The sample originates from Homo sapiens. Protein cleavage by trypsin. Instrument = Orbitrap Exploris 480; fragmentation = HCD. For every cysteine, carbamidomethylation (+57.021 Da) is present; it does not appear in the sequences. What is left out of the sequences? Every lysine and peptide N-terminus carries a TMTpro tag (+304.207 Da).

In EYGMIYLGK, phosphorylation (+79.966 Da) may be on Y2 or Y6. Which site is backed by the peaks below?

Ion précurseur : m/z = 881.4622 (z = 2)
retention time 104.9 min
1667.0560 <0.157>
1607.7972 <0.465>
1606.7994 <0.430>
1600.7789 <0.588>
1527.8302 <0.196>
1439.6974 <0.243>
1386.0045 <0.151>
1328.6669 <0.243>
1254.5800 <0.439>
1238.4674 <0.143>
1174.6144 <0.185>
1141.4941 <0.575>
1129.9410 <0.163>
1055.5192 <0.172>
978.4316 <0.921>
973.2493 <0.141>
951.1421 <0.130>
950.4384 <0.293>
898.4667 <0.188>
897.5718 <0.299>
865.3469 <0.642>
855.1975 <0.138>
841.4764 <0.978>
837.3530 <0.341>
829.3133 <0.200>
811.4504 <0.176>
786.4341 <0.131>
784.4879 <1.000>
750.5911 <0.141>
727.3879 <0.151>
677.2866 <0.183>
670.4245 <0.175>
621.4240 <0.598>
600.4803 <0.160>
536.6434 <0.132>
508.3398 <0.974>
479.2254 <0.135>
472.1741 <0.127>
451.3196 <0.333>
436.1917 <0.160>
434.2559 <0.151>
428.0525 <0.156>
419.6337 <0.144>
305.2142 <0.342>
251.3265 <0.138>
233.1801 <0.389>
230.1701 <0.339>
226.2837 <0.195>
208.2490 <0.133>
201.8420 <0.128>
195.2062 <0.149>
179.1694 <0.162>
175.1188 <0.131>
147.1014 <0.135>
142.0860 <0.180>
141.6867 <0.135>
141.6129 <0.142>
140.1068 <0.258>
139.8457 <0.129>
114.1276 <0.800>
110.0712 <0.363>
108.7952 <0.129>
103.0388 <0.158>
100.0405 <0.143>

y4 at 784.4879, b4 at 865.3469 and b5 at 978.4316 will fit Y2 but will not fit Y6. The modification is on Y2: EY[Phospho]GMIYLGK.

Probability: 0.99
Peaks accounted for:
784.4879,y4
508.3398,y2
978.4316,b5
865.3469,b4
621.4240,y3
1141.4941,b6
1254.5800,b7
305.2142,tag ion
837.3530,a4
451.3196,y1
897.5718,y5
950.4384,a5
1328.6669,y8
677.2866,b2
434.2559,b1